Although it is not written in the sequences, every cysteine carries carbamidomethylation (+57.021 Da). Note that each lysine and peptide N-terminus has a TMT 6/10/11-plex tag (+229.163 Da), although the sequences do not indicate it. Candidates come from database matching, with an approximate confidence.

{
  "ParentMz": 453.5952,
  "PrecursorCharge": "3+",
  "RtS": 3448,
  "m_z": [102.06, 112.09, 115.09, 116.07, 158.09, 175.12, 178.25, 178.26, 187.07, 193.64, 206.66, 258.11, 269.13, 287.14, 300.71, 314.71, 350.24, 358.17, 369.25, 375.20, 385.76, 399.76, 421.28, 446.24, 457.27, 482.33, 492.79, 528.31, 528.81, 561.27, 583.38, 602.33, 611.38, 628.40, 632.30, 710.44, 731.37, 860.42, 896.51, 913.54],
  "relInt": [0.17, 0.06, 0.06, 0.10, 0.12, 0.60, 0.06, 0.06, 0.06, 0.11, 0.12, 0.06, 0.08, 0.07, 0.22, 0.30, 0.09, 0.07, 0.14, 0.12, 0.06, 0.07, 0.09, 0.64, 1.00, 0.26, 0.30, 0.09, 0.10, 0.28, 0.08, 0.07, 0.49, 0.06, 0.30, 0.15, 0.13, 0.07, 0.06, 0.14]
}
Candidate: RIEVADAAER [99%]
PTMs: only the fixed ones
Molecular formula: C54[13C]4H100N17[15N]O19
Calculated mass: 1357.7517 Da
Bond coverage: 9 of 9
Species: Desulfitobacterium hafniense
Precursor neutral mass: 1357.764 Da
Peak annotations: y1 (175.12), y3 (375.20), y4 (446.24), y5 (561.27), y6 (632.30), y7 (731.37), y8 (860.42), b1++ (193.64), b3 (628.40), b3++ (314.71), b5++ (399.76), b6 (913.54), b6++ (457.27), b7++ (492.79), b8++ (528.31), y1-NH3 (158.09), y2-NH3 (287.14), y3-NH3 (358.17), b2-NH3 (482.33), b3-NH3 (611.38), b4-NH3 (710.44), b6-NH3 (896.51), int AD (187.07), int ADA (258.11), immonium E (102.06), immonium R-NH3 (112.09), b8++ M+1 (528.81)

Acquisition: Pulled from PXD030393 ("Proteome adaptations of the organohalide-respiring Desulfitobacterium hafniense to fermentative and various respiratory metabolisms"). Species: Desulfitobacterium hafniense DCB-2. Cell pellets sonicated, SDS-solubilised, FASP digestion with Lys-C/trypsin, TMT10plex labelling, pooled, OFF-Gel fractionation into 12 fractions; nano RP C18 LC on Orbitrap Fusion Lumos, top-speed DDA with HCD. Conditions of this sample: strain: DCB-2; material: cells; extract: OFF-Gel peptide fraction; fraction: 03. The peptides come from proteins digested with trypsin. Fragment spectra were generated by HCD and measured on Orbitrap Fusion Lumos.